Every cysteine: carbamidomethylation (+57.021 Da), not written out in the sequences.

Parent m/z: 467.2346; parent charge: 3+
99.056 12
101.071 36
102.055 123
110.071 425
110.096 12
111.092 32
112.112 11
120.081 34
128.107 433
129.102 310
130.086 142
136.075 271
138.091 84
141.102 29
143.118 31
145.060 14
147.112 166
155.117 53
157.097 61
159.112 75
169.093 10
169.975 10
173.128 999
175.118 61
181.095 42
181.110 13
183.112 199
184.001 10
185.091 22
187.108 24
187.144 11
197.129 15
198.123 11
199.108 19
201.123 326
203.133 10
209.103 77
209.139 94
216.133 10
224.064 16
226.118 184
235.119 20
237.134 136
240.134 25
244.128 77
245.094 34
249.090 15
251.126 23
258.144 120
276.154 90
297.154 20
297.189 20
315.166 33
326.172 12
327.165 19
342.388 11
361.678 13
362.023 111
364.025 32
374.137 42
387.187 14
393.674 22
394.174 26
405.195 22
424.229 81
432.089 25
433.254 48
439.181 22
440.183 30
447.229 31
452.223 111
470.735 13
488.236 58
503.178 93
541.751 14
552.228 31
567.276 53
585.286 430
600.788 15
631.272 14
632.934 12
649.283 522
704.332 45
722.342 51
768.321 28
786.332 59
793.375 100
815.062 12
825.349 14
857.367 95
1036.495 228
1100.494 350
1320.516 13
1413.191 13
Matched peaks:
102.055,imm. E
110.071,imm. H
129.102,y1-18
130.086,y1-17
145.060,internal GS
147.112,y1
157.097,internal VG
159.112,internal SV-28
173.128,a2
183.112,b2-18
187.108,internal SV
201.123,b2
209.103,internal AH
226.118,internal VGS-18
235.119,internal HP
244.128,internal VGS
245.094,internal PM[Oxidation]
258.144,y2-18
276.154,y2
315.166,internal GSVA
374.137,internal PM[Oxidation]E
387.187,y3-18
393.674,y6^2
405.195,y3
503.178,internal PM[Oxidation]EE
541.751,y10-18^2
552.228,y4
585.286,y5-64
631.272,y5-18
649.283,y5
722.342,y6-64
768.321,y6-18
786.332,y6
793.375,y7-64
857.367,y7
1036.495,y10-64
1100.494,y10
Ranking:
- VTVGSVAHPM[Oxidation]EEK (prob. 0.99)
Modifications: oxidation on M10; Theoretical neutral mass: 1398.6813 Da; Mass error: +0.5 ppm; Bond coverage: 9 of 12; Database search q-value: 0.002; Source protein: Desulfoferrodoxin (CDV28_15112, A0A521FYQ6)

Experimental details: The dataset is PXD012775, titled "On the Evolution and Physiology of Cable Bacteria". The biological material was derived from Candidatus Electronema. Sample conditions: material: freshwater sediment enrichment lysate. Enzyme used for proteolysis: trypsin. Instrument of acquisition: Q Exactive. Fragments with a clear isotope pattern were recalculated as singly charged ions.